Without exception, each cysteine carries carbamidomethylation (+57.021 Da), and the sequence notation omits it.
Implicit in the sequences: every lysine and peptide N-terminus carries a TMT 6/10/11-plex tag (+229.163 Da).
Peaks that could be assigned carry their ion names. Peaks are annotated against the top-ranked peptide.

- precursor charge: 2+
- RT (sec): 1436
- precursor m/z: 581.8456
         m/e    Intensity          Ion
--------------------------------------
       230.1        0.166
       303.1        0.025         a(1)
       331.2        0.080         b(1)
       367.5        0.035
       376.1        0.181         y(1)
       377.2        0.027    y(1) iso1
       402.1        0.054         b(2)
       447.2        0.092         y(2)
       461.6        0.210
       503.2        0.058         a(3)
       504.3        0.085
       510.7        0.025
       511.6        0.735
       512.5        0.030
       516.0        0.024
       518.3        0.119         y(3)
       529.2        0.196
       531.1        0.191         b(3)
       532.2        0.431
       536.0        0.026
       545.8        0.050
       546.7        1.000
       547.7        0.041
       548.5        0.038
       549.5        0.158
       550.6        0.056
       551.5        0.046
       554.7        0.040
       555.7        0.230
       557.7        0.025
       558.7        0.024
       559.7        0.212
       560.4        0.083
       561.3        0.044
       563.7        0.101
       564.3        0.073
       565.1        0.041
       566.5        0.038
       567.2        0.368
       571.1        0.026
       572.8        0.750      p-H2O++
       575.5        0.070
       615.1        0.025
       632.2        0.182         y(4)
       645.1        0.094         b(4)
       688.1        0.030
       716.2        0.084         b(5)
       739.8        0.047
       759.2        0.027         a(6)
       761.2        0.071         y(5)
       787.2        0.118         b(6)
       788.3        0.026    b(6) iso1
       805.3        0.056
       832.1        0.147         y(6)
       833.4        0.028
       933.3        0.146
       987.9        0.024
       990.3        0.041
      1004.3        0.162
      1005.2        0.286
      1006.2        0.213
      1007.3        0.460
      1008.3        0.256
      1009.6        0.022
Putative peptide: TAENAAK - 0.98
Modifications: only the fixed ones | Molecular formula: C44[13C]8H89N11[15N]2O16 | Calculated mass: 1161.6759 Da | Precursor error: +0.6 ppm | Share of listed intensity explained: 26% | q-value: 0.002 | Taxon: Mus musculus | Order taken from the database: none

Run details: Species: Mus musculus. Protease used: trypsin. Acquired with CID fragmentation. Fragment m/z values are accurate only to about 0.5.